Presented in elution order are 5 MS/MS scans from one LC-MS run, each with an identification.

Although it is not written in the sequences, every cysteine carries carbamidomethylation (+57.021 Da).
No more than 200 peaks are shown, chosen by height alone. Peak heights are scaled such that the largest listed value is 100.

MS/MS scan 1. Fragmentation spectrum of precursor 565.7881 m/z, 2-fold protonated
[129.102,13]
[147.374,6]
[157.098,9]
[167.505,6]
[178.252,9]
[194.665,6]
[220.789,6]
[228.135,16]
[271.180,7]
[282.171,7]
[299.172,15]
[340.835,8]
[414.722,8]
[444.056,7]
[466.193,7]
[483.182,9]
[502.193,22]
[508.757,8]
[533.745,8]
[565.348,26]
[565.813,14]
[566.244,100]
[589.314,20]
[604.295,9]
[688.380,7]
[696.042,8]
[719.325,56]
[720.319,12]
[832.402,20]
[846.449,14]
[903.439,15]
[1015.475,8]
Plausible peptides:
1) VGAAIN[+0.9840]GTDSPK: 90%
Protein's organism: Caenorhabditis elegans
Measured neutral mass: 1129.562 Da
Stretches of unproven order: V1-G2, G7-K12
Peak labels: 129.102 is a(2); 157.098 is b(2); 228.135 is b(3); 271.180 is a(4); 299.172 is b(4); 604.295 is y(6); 719.325 is y(7); 832.402 is y(8); 903.439 is y(9)

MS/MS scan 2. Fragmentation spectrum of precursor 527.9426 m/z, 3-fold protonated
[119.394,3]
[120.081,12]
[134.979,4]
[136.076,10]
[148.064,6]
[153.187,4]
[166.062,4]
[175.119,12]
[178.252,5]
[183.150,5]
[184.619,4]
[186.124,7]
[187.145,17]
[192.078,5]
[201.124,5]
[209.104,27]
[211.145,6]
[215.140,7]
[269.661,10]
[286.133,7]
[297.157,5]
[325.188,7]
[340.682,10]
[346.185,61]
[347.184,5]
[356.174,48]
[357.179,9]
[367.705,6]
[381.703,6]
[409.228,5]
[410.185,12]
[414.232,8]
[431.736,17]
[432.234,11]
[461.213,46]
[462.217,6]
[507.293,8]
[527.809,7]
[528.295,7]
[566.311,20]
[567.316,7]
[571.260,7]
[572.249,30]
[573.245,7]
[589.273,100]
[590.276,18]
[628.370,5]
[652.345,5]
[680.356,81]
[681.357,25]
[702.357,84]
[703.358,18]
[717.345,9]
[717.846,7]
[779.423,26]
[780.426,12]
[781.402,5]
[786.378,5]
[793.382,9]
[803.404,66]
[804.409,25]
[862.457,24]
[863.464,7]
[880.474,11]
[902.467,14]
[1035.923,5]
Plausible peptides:
1) AHFPINVTLQDGNR: 99%
Protein's organism: Caenorhabditis elegans
Measured neutral mass: 1580.806 Da
Stretches of unproven order: A1-H2, P4-I5, G12-N13
Peak labels: 120.081 is imm(F); 175.119 is y(1); 183.150 is internal-PI-CO; 187.145 is internal-TL-CO; 201.124 is internal-VT; 209.104 is b(2); 211.145 is internal-PI; 215.140 is internal-TL; 286.133 is y(5)-H2O++; 325.188 is internal-PIN; 340.682 is b(6)++; 346.185 is y(3); 356.174 is b(3); 357.179 is internal-LQD; 381.703 is b(7)-NH3++; 431.736 is b(8)-H2O++; 432.234 is b(8)-H2O++ isotope; 461.213 is y(4); 462.217 is y(4) isotope; 566.311 is b(5); 567.316 is b(5) isotope; 571.260 is y(5)-H2O; 572.249 is y(5)-NH3; 589.273 is y(5); 590.276 is y(5) isotope; 680.356 is b(6); 681.357 is b(6) isotope; 702.357 is y(6); 703.358 is y(6) isotope; 779.423 is b(7); 780.426 is b(7) isotope; 786.378 is y(7)-NH3; 803.404 is y(7); 804.409 is y(7) isotope; 862.457 is b(8)-H2O; 863.464 is b(8)-H2O isotope; 880.474 is b(8); 902.467 is y(8)

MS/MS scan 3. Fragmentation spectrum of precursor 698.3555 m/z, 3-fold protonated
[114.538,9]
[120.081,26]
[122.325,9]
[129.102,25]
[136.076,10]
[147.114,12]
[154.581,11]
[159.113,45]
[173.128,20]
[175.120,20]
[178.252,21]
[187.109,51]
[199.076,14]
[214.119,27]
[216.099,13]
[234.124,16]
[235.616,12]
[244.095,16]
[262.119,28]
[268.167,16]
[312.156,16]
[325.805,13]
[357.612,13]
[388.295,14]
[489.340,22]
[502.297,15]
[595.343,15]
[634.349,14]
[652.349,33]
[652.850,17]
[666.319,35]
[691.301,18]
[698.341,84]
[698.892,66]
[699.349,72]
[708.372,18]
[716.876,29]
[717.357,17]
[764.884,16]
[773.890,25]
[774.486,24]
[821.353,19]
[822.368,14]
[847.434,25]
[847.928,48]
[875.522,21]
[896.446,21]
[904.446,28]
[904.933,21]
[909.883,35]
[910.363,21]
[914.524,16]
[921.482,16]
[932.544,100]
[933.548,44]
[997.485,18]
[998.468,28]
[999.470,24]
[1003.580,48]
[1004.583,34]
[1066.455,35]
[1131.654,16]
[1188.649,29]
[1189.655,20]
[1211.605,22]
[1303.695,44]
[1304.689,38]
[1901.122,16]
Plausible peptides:
1) VSVNFNEN[+0.9840]GGAAGTGDITLKK: 98%
Protein's organism: Caenorhabditis elegans
Measured neutral mass: 2092.045 Da
Stretches of unproven order: G10-A11, G15-I17, L19-K20
Peak labels: 120.081 is imm(F); 129.102 is y(1)-H2O; 147.114 is y(1); 159.113 is a(2); 187.109 is b(2); 214.119 is internal-VN; 216.099 is internal-GTG; 234.124 is internal-NF-CO; 244.095 is internal-NE; 262.119 is internal-NF; 268.167 is b(3)-H2O; 388.295 is y(3); 489.340 is y(4); 502.297 is y(10)++; 652.349 is y(14)++; 652.850 is y(14)++ isotope; 716.876 is y(15)++; 764.884 is y(16)-H2O++; 773.890 is y(16)++; 774.486 is y(7); 847.434 is y(17)++; 847.928 is y(17)++ isotope; 875.522 is y(8); 904.446 is y(18)++; 914.524 is y(9)-H2O; 932.544 is y(9); 933.548 is y(9) isotope; 997.485 is y(20)++; 1003.580 is y(10); 1004.583 is y(10) isotope; 1131.654 is y(12); 1188.649 is y(13); 1189.655 is y(13) isotope; 1303.695 is y(14); 1304.689 is y(14) isotope

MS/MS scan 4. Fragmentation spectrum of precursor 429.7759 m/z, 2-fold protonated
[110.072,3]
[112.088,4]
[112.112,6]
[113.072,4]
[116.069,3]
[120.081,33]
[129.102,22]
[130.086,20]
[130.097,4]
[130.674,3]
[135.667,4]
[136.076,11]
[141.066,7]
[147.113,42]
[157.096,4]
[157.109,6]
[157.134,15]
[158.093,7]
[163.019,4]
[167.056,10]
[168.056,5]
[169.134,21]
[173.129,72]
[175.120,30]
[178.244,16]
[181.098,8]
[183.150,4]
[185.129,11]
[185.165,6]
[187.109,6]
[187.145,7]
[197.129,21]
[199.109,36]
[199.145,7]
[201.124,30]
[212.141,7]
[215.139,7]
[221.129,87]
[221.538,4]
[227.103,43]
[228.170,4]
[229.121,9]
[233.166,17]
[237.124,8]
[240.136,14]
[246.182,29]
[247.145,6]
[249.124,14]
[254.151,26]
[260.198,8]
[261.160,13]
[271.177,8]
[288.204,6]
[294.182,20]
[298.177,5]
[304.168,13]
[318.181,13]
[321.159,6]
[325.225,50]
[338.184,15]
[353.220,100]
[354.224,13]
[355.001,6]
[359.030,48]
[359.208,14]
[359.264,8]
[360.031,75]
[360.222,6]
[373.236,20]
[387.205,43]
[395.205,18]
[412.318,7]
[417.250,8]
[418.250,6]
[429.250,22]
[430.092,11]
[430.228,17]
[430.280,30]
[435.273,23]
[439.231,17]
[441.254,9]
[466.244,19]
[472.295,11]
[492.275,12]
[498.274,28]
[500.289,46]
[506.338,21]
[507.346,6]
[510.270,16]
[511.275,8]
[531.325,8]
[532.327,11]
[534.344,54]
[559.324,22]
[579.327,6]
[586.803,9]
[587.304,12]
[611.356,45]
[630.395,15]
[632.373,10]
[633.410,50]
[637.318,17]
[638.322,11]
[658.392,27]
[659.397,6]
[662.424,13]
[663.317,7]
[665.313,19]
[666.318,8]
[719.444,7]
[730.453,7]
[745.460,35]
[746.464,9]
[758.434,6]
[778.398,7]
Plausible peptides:
1) [+26.0157]-LGGVFIVK: 85%
2) another sequence or form: 15%
Protein's organism: Caenorhabditis elegans
Measured neutral mass: 857.537 Da
Stretches of unproven order: none
Peak labels: 112.112 is a(1); 120.081 is imm(F); 129.102 is y(1)-H2O; 130.086 is y(1)-NH3; 147.113 is y(1); 169.134 is a(2); 197.129 is b(2); 228.170 is y(2)-H2O; 246.182 is y(2); 254.151 is b(3); 304.168 is internal-GVF; 325.225 is a(4); 353.220 is b(4); 354.224 is b(4) isotope; 359.264 is y(3); 360.222 is y(7)++; 417.250 is internal-GVFI; 472.295 is a(5); 500.289 is b(5); 506.338 is y(4); 507.346 is y(4) isotope; 662.424 is y(6); 719.444 is y(7)

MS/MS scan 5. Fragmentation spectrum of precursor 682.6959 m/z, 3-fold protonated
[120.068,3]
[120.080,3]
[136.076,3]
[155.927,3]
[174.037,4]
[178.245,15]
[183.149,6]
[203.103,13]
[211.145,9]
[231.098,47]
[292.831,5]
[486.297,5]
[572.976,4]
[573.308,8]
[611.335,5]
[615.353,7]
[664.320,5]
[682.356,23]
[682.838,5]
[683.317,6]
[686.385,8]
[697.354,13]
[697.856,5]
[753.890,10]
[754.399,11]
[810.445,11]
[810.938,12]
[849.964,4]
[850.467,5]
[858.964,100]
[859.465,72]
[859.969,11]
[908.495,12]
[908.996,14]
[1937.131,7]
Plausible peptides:
1) TEVPLLGDIGETLAELTPR plus a sodium ion in place of a proton (+21.982 Da), site not determined: 90%
Protein's organism: Caenorhabditis elegans
Measured neutral mass: 2045.066 Da
Peak labels: 183.149 is internal-PL-CO; 203.103 is a(2); 211.145 is internal-PL; 231.098 is b(2); 486.297 is y(4); 572.976 is y(16)+++; 573.308 is y(16)+++ isotope; 611.335 is y(11)++; 615.353 is y(5); 686.385 is y(6); 697.354 is y(13)++; 697.856 is y(13)++ isotope; 753.890 is y(14)++; 810.445 is y(15)++; 849.964 is y(16)-H2O++; 850.467 is y(16)-NH3++; 858.964 is y(16)++; 859.465 is y(16)++ isotope; 859.969 is y(16)++ 2nd isotope; 908.495 is y(17)++; 908.996 is y(17)++ isotope

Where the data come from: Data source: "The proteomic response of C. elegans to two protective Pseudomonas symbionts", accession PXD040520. Taxon: Caenorhabditis elegans. The study asks how two protective Pseudomonas isolates from the natural C. elegans microbiota change the host proteome. Wild-type worms were raised on peptone-free medium plates with lawns of P. lurida MYb11, P. fluorescens MYb115 or the control E. coli OP50, and were harvested as young adults, with four biological replicates per diet. Recorded for this sample: material: whole body; genotype: wild type; treatment: Escherichia coli OP50 (control); time: 12 h post L4 (young adult); medium: peptone-free medium plates. Digested with trypsin. The measurements used Orbitrap Fusion Lumos as the mass spectrometer and HCD for fragmentation.